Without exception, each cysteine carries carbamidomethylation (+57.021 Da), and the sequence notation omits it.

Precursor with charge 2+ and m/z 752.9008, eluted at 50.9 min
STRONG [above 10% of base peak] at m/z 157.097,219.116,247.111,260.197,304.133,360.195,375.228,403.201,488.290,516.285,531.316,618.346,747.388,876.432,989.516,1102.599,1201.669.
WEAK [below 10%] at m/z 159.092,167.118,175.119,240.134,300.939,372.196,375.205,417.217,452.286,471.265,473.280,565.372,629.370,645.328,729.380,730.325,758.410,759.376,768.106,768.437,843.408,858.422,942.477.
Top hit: GVM(+15.99)VLLEESGVDLK (99%)
Theoretical neutral mass: 1503.7854 Da
Error: +1.1 ppm
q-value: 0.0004
Observed mass: 1503.787 Da
Annotated peaks:
| m/z | ion |
|---|---|
| 260.197 | y2 |
| 375.228 | y3 |
| 531.316 | y5 |
| 618.346 | y6 |
| 747.388 | y7 |
| 876.432 | y8 |
| 989.516 | y9 |
| 1102.599 | y10 |
| 1201.669 | y11 |
| 157.097 | b2 |
| 304.133 | b3 |
| 403.201 | b4 |
| 516.285 | b5 |
| 629.370 | b6 |
| 758.410 | b7 |
| 729.380 | y7-H2O |
| 858.422 | y8-H2O |
| 240.134 | b3-CH4SO |
| 452.286 | b5-CH4SO |
| 565.372 | b6-CH4SO |
| 375.205 | a4 |
| 488.290 | a5 |
| 219.116 | int VM(+15.99)-CO |
| 247.111 | int VM(+15.99) |
| 360.195 | int M(+15.99)VL |
| 473.280 | int M(+15.99)VLL |

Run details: Sample conditions: organism: Botrytis cinerea; strain: B05.10; material: mycelium; genotype: wild type; medium: YEPD; extract: anti-lactyllysine enriched tryptic peptides. Cleavage enzyme: trypsin. Data were collected with HCD fragmentation on Q Exactive HF.